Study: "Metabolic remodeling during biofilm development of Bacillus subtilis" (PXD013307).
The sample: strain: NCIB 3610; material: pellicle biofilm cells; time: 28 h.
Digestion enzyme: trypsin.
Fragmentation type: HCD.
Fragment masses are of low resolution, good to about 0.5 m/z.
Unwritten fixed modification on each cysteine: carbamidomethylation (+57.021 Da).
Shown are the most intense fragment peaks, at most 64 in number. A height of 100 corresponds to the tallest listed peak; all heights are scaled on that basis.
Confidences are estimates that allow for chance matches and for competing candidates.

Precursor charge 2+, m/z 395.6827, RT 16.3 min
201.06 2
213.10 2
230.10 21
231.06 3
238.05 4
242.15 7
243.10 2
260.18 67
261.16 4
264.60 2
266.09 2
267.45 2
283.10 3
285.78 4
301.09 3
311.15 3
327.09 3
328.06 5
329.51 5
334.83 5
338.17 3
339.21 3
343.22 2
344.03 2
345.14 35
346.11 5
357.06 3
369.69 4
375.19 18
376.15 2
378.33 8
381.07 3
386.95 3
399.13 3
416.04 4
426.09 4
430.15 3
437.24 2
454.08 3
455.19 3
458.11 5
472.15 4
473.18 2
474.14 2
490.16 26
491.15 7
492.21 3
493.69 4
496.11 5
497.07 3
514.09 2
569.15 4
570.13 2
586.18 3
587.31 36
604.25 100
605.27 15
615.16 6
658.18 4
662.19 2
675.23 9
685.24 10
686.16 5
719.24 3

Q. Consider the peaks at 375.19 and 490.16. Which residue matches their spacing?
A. gap=114.97; residue=aspartate (D); residue mass=115.03

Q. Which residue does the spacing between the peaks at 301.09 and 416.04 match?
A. The residue matching the gap of 114.95 is aspartate (D), residue mass 115.03.

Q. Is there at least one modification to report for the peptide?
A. The answer is no.

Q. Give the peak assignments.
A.
y2: 260.18
y3: 375.19
y4: 490.16
y5: 604.25
y6: 675.23
b3: 301.09
b4: 416.04
y2-H2O: 242.15
y4-H2O: 472.15
b3-H2O: 283.10
b4-NH3: 399.13
b5-NH3: 514.09
y3 isotope: 376.15
y4 isotope: 491.15
y5 isotope: 605.27

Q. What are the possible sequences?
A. DANDDLK
How sure: firm

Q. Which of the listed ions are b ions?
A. b3 and b4.